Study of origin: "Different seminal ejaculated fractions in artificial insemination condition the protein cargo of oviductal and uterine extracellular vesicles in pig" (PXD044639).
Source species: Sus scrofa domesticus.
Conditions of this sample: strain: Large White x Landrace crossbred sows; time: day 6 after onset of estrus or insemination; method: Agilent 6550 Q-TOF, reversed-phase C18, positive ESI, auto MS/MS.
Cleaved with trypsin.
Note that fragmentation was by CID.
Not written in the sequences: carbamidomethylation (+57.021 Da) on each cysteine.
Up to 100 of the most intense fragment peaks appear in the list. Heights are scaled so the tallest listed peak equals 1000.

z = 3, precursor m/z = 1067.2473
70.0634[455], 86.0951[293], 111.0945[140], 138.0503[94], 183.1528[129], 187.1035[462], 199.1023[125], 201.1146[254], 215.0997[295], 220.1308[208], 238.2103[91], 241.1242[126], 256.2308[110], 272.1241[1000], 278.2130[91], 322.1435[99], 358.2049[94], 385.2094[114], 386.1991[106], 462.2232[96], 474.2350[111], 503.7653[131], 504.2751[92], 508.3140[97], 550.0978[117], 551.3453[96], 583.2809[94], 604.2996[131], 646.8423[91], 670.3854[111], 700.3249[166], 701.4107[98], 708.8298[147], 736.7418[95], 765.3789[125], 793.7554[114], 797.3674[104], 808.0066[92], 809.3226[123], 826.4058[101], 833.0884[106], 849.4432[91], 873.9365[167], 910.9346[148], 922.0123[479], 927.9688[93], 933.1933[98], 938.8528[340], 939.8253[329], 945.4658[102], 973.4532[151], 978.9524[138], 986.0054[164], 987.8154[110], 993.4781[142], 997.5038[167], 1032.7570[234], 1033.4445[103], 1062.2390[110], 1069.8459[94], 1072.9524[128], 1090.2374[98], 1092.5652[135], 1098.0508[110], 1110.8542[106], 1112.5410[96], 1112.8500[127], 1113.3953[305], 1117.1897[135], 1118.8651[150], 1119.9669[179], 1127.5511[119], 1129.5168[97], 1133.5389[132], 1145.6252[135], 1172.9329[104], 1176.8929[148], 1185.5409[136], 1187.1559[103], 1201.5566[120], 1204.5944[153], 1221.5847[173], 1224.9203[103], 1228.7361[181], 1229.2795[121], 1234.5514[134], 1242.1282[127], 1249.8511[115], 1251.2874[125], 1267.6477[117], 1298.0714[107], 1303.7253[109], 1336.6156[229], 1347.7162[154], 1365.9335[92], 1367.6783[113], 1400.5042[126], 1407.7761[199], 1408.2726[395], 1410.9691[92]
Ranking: unassigned
Observed mass: 3198.720 Da